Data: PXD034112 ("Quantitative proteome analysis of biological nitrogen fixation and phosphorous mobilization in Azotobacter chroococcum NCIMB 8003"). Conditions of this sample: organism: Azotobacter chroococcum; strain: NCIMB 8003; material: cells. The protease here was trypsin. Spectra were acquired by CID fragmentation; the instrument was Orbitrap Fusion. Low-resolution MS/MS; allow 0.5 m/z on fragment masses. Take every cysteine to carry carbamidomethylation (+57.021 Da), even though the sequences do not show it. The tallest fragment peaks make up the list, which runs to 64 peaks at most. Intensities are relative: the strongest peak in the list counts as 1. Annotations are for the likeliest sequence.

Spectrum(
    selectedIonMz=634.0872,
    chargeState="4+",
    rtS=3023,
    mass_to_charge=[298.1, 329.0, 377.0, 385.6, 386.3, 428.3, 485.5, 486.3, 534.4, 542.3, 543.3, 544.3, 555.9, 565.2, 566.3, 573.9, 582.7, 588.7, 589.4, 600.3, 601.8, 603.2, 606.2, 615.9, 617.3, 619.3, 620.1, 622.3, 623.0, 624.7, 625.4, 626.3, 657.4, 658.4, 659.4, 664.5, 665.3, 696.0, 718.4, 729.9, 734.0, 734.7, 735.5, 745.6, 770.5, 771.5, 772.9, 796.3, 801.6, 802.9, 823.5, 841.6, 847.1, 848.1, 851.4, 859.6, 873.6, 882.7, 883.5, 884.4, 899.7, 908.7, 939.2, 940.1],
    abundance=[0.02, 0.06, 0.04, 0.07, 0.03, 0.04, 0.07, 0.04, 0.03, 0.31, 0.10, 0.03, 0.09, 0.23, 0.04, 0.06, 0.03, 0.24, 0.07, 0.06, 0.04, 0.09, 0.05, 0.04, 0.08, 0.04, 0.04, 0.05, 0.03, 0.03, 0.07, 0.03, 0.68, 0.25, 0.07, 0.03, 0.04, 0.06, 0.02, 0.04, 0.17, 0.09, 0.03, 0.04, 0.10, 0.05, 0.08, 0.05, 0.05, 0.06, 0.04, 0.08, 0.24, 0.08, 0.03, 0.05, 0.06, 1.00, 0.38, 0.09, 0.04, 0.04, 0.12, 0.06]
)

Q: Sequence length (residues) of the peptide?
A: 26 amino acid residues.

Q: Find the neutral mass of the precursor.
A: The calculation (m/z − 1.00728) × 4 returns 2532.320 Da.

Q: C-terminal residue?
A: K, that is, lysine.

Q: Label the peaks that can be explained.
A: y4 (428.3), y5 (485.5), y6 (542.3), y6 isotope (543.3), b17(3+) (565.2), b18(3+) (588.7), b7 (619.3), y7 (657.4), y7 isotope (658.4), b8 (718.4), b15(2+) (734.0), y8 (770.5), y8 isotope (771.5), y9 (841.6), b17(2+) (847.1), b18(2+) (882.7), b19(2+) (939.2)

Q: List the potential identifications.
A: MSGASGKVPAAIHVCPEAIDGGPLAK
How sure: very high
Other possibilities: n/a

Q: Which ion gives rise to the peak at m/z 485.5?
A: The ion at m/z 485.5 is y5, corresponding to the last 5 residues (GPLAK), charge 1+.

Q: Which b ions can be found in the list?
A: b7, b8, b15, b17, b18 and b19.

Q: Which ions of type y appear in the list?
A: y4, y5, y6, y7, y8 and y9.